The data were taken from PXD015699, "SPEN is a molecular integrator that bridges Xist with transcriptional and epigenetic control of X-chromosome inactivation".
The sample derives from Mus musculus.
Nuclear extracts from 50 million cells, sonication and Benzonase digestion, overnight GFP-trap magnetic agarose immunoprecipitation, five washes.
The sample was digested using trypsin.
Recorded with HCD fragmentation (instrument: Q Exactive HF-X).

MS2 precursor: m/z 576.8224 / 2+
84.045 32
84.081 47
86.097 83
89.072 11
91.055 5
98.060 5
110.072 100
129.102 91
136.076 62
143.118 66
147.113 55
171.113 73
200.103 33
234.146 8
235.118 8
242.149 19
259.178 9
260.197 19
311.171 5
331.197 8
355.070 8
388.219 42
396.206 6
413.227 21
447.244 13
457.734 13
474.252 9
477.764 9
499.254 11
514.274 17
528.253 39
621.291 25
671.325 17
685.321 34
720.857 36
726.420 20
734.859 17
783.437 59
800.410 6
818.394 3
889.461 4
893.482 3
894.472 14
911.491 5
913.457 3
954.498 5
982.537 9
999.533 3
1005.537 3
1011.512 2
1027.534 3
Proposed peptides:
  GLAQGPLQGPSK	99%
Mods: none
Monoisotopic mass: 1151.6299 Da
Error: +0.3 ppm
Backbone bonds with an ion: 8 of 11
Organism: Mus musculus
Explained peaks:
* 84.045 = immonium Q-NH3
* 84.081 = immonium K-NH3
* 86.097 = immonium L/I
* 129.102 = y(1)-H2O
* 143.118 = a(2)
* 147.113 = y(1)
* 171.113 = b(2)
* 200.103 = internal-AQ
* 234.146 = y(2)
* 242.149 = b(3)
* 331.197 = y(3)
* 388.219 = y(4)
* 447.244 = y(9)-H2O++
* 499.254 = y(5)-NH3
* 726.420 = y(7)
* 783.437 = y(8)
* 893.482 = y(9)-H2O
* 894.472 = y(9)-NH3
* 911.491 = y(9)
* 982.537 = y(10)